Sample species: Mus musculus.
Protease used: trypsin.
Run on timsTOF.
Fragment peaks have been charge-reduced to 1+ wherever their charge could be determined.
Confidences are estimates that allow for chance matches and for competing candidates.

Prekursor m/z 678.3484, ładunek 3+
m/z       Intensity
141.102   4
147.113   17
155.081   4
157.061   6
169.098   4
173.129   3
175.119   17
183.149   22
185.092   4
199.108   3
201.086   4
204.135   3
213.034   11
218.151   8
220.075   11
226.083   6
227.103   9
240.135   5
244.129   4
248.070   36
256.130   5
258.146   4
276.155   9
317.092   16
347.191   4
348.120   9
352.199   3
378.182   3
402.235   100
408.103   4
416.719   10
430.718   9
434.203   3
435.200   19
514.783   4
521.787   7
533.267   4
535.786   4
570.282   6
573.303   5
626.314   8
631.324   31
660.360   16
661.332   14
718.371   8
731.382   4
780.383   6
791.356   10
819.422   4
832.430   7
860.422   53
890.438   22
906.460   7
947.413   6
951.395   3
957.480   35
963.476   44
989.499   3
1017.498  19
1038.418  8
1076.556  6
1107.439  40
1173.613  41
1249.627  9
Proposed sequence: (+57.02)-RKPEYEPIGSTDEAQKK - toss-up; RK(+57.02)PEYEPIGSTDEAQKK - long shot; RKPE(+57.02)YEPIGSTDEAQKK - long shot
Measured neutral mass: 2032.023 Da
Assigned peaks for the leading candidate: {"860.422": "b6", "963.476": "y9", "1173.613": "y11", "957.480": "b7", "147.113": "y1", "276.155": "b4-NH3++", "430.718": "b6++", "718.371": "y6", "832.430": "a6", "906.460": "y8", "780.383": "b13++", "1076.556": "y10", "240.135": "int IGS-H2O", "819.422": "y7", "731.382": "b5", "535.786": "b8++", "258.146": "int IGS"}